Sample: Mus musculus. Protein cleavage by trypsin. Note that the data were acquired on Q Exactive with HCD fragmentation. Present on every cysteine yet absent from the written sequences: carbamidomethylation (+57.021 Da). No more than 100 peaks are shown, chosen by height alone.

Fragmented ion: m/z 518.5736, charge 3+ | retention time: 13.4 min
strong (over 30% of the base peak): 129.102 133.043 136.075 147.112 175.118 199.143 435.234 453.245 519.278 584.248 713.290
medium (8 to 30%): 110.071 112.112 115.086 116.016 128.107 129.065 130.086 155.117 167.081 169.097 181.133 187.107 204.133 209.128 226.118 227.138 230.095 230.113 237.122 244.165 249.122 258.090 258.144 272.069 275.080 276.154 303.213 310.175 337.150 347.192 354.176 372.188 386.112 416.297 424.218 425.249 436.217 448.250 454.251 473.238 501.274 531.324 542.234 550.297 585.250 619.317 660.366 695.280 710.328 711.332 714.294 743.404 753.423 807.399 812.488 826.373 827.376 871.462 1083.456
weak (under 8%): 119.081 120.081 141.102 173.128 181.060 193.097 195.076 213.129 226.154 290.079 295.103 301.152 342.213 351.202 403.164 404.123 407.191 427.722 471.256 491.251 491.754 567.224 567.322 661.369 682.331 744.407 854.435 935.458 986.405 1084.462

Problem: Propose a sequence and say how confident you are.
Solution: ENKVPCLECNYK - 99%

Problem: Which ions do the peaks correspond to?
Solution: 147.112 [y1] | 310.175 [y2] | 424.218 [y3] | 584.248 [y4] | 713.290 [y5] | 826.373 [y6] | 986.405 [y7] | 1083.456 [y8] | 542.234 [y8^2] | 372.188 [b3] | 471.256 [b4] | 129.102 [y1-H2O] | 130.086 [y1-NH3] | 407.191 [y3-NH3] | 567.224 [y4-NH3] | 695.280 [y5-H2O] | 354.176 [b3-H2O] | 453.245 [b4-H2O] | 550.297 [b5-H2O] | 710.328 [b6-H2O] | 342.213 [internal NKV] | 386.112 [internal ECN-H2O] | 403.164 [internal CLE] | 404.123 [internal ECN] | 133.043 [imm. C(cam)] | 136.075 [imm. Y] | 454.251 [b4-H2O 13C] | 585.250 [y4 13C] | 711.332 [b6-H2O 13C] | 714.294 [y5 13C] | 827.376 [y6 13C] | 1084.462 [y8 13C]

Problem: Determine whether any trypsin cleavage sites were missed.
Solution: 1; cleavage was missed after K3.

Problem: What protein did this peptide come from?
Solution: Titin (Ttn, A2ASS6), residues 30679 to 30690.